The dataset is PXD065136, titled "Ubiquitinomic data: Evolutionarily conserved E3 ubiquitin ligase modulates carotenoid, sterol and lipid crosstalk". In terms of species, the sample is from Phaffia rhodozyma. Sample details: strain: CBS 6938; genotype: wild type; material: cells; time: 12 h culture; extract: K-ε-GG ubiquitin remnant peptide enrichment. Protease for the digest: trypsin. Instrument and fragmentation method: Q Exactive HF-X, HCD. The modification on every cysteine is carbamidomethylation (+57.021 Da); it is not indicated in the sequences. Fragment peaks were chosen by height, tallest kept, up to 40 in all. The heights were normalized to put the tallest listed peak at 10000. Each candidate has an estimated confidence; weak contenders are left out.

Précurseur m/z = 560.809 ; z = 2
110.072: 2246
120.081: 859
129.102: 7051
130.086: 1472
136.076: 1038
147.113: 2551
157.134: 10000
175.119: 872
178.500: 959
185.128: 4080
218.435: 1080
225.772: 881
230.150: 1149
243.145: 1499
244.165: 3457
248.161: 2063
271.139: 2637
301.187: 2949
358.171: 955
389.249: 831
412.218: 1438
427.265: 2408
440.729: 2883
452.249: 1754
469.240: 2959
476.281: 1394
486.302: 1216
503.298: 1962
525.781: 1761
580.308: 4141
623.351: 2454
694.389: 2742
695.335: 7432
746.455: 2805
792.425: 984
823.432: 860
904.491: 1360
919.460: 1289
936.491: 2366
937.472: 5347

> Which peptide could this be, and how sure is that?
1) ALGNAAFSK[GG]K, almost certain

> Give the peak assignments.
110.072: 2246 ?
120.081: 859 imm(F)
129.102: 7051 y1-H2O
130.086: 1472 y1-NH3
136.076: 1038 ?
147.113: 2551 y1
157.134: 10000 a2
175.119: 872 ?
178.500: 959 ?
185.128: 4080 b2
218.435: 1080 ?
225.772: 881 ?
230.150: 1149 ?
243.145: 1499 ?
244.165: 3457 ?
248.161: 2063 ?
271.139: 2637 ?
301.187: 2949 ?
358.171: 955 ?
389.249: 831 y2
412.218: 1438 ?
427.265: 2408 ?
440.729: 2883 ?
452.249: 1754 ?
469.240: 2959 ?
476.281: 1394 y3
486.302: 1216 ?
503.298: 1962 ?
525.781: 1761 ?
580.308: 4141 ?
623.351: 2454 y4
694.389: 2742 y5
695.335: 7432 ?
746.455: 2805 ?
792.425: 984 ?
823.432: 860 ?
904.491: 1360 ?
919.460: 1289 y8-NH3
936.491: 2366 y8
937.472: 5347 ?

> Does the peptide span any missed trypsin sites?
None.

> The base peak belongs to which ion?
Assignment for m/z 157.134: a2, i.e. the first 2 residues (AL), charge 1+, minus CO.

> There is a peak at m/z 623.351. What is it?
Identity of m/z 623.351: y4 - the last 4 residues (FSKK), charge 1+.

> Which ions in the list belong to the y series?
y1, y2, y3, y4, y5 and y8.